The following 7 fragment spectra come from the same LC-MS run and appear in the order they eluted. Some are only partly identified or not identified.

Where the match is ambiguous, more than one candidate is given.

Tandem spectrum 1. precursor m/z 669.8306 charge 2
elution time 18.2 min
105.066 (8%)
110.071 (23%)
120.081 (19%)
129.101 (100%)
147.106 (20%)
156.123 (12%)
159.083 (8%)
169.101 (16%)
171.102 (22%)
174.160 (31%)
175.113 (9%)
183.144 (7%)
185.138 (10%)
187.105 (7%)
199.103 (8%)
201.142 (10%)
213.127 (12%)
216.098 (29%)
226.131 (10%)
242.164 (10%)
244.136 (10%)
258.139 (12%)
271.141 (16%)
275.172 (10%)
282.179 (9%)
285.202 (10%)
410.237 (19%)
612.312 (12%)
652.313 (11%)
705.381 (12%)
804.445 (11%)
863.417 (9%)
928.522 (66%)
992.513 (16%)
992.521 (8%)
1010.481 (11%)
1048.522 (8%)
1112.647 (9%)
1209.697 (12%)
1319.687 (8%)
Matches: {"SQIFSTAVDN[+0.9840]QK": "likely"}
Fragment annotation: 275.17 is y2, 863.42 is y8, 1010.48 is y9, 216.10 is b2, 129.10 is y1-H2O, 120.08 is F immonium

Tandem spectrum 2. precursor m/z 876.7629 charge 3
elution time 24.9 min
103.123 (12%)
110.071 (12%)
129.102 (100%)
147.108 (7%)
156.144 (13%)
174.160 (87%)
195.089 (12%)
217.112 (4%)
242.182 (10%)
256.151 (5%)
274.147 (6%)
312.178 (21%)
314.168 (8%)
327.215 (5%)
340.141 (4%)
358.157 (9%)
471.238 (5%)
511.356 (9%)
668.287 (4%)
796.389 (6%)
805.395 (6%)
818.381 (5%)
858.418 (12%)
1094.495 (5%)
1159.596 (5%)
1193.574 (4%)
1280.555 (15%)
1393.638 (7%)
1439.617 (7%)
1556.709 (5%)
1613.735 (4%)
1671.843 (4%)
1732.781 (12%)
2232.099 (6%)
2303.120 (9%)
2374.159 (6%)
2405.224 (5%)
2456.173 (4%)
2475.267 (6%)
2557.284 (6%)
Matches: {"FLQVMQKHGYIGEFEYIDDHR picked at isotope +3": "very likely"}
Share of listed intensity explained: 18%
Fragment annotation: 312.18 is y2, 818.38 is y6, 1094.50 is y8, 1280.56 is y10, 1393.64 is y11, 1556.71 is y12, 1613.74 is y13, 1732.78 is y14-H2O, 110.07 is H immonium

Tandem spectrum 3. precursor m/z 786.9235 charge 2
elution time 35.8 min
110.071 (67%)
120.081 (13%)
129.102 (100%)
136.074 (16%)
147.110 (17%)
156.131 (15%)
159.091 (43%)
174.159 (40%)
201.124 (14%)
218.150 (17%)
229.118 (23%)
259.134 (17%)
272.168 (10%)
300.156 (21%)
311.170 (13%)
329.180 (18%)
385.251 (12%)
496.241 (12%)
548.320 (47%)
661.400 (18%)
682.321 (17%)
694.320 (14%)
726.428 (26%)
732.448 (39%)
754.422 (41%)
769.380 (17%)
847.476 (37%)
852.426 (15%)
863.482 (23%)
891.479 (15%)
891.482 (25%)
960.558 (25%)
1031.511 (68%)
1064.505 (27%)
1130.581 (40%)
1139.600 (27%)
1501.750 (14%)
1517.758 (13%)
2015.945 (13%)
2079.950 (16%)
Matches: {"LNTLVGQTEQELAR picked at isotope +1": "likely"}
Fragment annotation: 1031.51 is y9, 1130.58 is y10, 329.18 is b3, 726.43 is b7, 311.17 is b3-H2O

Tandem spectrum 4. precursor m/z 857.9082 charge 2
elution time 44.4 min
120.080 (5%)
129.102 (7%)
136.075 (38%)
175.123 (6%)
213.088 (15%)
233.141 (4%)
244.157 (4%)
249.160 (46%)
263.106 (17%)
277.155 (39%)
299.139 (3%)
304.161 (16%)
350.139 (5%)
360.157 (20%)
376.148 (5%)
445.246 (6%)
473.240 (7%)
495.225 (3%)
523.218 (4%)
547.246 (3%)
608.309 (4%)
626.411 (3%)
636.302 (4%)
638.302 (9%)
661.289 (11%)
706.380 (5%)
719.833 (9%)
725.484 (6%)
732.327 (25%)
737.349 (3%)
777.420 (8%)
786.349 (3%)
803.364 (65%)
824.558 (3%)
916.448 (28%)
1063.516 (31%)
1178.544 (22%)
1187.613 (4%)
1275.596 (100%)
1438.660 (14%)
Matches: {"IYYPDFIAANQDER": "near certain"}
Error: +1.2 ppm
Share of listed intensity explained: 84%
Cleavage: one end was not made by the enzyme
Fragment annotation: 304.16 is y2, 547.25 is y4, 661.29 is y5, 732.33 is y6, 803.36 is y7, 916.45 is y8, 1063.52 is y9, 1178.54 is y10, 1275.60 is y11, 638.30 is y11^2, 1438.66 is y12, 719.83 is y12^2, 277.16 is b2, 249.16 is a2, 213.09 is PD internal, 360.16 is PDF internal, 376.15 is YPD internal, 473.24 is PDFI internal, 523.22 is YPDF internal, 120.08 is F immonium, 136.08 is Y immonium

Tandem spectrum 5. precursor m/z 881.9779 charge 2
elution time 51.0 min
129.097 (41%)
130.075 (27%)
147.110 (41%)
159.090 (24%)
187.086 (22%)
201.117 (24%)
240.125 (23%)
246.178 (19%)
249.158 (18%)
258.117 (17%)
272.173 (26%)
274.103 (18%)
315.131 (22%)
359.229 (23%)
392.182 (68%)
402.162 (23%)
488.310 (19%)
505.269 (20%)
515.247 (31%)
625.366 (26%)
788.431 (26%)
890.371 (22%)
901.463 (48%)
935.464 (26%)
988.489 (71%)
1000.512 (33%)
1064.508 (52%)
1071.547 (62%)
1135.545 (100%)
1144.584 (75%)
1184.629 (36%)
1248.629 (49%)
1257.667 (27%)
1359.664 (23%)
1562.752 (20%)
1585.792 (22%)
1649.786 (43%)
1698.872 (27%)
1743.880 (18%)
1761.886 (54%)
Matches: {"LYDLLGVSPSAGEAEIK picked at isotope +1": "likely"}
Fragment annotation: 147.11 is y1, 901.46 is y9, 988.49 is y10, 1144.58 is y12, 1257.67 is y13, 392.18 is b3, 505.27 is b4, 249.16 is a2

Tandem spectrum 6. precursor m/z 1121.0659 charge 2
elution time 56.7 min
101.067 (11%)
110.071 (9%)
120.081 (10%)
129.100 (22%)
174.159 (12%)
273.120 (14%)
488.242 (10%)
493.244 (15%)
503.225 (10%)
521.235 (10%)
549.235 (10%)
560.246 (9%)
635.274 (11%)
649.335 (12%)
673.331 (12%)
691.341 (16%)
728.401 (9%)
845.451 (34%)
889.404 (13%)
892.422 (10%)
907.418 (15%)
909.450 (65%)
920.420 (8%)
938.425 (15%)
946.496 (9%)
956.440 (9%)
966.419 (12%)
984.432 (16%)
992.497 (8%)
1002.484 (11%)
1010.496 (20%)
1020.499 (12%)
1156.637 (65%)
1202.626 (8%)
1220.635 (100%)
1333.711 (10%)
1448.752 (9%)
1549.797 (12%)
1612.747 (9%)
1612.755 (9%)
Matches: {"SGQFTGLTDIPLTPYGVAQM[+15.9949]K picked at isotope +1": "near certain"}
Share of listed intensity explained: 75%
Fragment annotation: 493.24 is y4, 649.34 is y6, 909.45 is y8, 1010.50 is y9, 1220.64 is y11, 1333.71 is y12, 1448.75 is y13, 1549.80 is y14, 273.12 is b3, 521.24 is b5, 691.34 is b7, 907.42 is b9, 1020.50 is b10, 845.45 is y8-CH4SO, 892.42 is y8-NH3, 946.50 is y9-CH4SO, 992.50 is y9-H2O, 1156.64 is y11-CH4SO, 1202.63 is y11-H2O, 503.23 is b5-H2O, 560.25 is b6-H2O, 673.33 is b7-H2O, 889.40 is b9-H2O, 1002.48 is b10-H2O, 120.08 is F immonium

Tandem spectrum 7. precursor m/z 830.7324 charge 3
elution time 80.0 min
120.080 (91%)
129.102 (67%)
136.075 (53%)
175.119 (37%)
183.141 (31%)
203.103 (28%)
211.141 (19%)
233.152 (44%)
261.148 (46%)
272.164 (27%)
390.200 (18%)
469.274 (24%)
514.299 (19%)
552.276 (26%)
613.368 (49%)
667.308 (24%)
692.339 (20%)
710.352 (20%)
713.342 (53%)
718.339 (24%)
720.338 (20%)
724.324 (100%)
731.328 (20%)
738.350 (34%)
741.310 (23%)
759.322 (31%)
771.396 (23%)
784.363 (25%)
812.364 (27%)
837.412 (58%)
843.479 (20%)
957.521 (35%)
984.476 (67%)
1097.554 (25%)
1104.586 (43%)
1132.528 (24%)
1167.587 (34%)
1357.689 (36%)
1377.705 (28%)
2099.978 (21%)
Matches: {"LFEVGGDPSETPYLFLGDYVDR picked at isotope +1": "very likely"}
Share of listed intensity explained: 43%
Fragment annotation: 175.12 is y1, 552.28 is y4, 667.31 is y5, 724.32 is y6, 837.41 is y7, 984.48 is y8, 1097.55 is y9, 1357.69 is y11, 2099.98 is y19, 390.20 is b3, 718.34 is b7, 1132.53 is b11, 120.08 is F immonium, 136.08 is Y immonium

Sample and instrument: The peptides result from digestion with trypsin.